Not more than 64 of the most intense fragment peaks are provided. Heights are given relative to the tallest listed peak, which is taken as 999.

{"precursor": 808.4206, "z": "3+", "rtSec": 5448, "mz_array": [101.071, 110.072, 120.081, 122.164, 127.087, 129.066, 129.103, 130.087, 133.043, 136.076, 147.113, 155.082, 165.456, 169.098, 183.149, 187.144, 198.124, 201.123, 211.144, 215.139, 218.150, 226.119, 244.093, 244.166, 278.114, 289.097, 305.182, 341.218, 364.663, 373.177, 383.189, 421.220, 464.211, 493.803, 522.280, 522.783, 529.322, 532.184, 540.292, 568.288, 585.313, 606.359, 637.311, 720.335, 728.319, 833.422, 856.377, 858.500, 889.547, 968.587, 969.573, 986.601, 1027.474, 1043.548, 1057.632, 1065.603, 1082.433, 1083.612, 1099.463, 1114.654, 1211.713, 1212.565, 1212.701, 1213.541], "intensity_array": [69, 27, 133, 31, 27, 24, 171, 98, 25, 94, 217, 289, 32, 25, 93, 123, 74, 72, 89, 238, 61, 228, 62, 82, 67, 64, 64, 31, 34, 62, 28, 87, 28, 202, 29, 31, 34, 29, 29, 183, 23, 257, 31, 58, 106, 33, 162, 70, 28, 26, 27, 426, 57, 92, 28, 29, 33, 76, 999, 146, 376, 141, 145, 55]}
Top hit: RTYFC(+57.02)QAGDIPGAPTTRILSAK 0.99
Mods: carbamidomethylation on C5
Calculated mass: 2422.2427 Da
Bond coverage: 14 of 21
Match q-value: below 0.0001
Organism: Mus musculus
Observed mass: 2422.240 Da
Order taken from the database: R1-Y3, G8-D9, T15-L19
Peak identities:
* 101.071 = imm. Q
* 120.081 = imm. F
* 127.087 = internal PG-CO
* 129.066 = internal AG
* 129.103 = y1-H2O
* 130.087 = y1-NH3
* 133.043 = imm. C(cam)
* 136.076 = imm. Y
* 147.113 = y1
* 155.082 = internal PG
* 169.098 = internal AP
* 183.149 = internal IP-CO
* 201.123 = y2-NH3
* 211.144 = internal IP
* 218.150 = y2
* 226.119 = internal PGA
* 244.093 = internal AGD
* 289.097 = internal C(+57.02)Q
* 305.182 = y3
* 364.663 = b5²⁺
* 421.220 = b3
* 464.211 = b7²⁺
* 493.803 = y9²⁺
* 529.322 = y10²⁺
* 540.292 = a4
* 568.288 = b4
* 606.359 = y12²⁺
* 728.319 = b5
* 856.377 = b6
* 889.547 = y8
* 968.587 = y9-H2O
* 969.573 = y9-NH3
* 986.601 = y9
* 1057.632 = y10
* 1082.433 = b9-NH3
* 1099.463 = b9
* 1114.654 = y11
* 1211.713 = y12

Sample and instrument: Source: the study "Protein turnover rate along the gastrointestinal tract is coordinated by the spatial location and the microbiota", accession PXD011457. The specimen is from Mus musculus. Conditions of this sample: fraction: SAX fraction pH 11. The protein sample was treated with trypsin for digestion. Peptide fragmentation: HCD.